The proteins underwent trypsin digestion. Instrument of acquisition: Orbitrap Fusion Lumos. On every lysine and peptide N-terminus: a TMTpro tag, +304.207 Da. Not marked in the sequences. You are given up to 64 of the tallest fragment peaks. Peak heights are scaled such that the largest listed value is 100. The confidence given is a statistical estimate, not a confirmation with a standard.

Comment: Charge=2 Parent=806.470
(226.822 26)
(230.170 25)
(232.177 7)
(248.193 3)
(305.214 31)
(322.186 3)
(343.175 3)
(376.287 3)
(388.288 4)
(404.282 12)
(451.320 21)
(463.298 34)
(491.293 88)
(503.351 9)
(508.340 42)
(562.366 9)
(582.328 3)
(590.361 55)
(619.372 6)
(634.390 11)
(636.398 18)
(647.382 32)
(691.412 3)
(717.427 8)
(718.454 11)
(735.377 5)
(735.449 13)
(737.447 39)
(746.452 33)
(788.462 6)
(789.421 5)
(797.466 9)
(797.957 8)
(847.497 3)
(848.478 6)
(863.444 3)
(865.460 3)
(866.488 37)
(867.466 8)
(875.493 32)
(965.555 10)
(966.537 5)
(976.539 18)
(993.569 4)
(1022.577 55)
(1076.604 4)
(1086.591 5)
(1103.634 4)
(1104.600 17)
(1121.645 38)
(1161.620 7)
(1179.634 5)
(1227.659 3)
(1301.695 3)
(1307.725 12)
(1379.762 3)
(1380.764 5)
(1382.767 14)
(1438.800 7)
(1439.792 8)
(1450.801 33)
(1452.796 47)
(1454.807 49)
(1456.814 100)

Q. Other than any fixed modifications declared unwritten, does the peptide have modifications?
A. Nope.

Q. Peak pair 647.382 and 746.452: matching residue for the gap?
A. Difference 99.070, in line with valine (V) (residue mass 99.068).

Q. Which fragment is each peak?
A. y1 at 451.320 | y2 at 508.340 | y3 at 636.398 | y4 at 737.447 | y5 at 866.488 | y6 at 965.555 | y7 at 1022.577 | y8 at 1121.645 | b1 at 491.293 | b2 at 590.361 | b3 at 647.382 | b4 at 746.452 | b5 at 875.493 | b6 at 976.539 | b7 at 1104.600 | b8 at 1161.620 | y3-NH3 at 619.372 | y5-H2O at 848.478 | y8-H2O at 1103.634 | b7-H2O at 1086.591 | a1 at 463.298 | a2 at 562.366 | a4 at 718.454 | a5 at 847.497 | a7 at 1076.604 | p-H2O^2 at 797.466 | p-NH3^2 at 797.957 | intact tag at 305.214

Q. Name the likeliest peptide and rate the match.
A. {"WVGVETQGK": "secure"}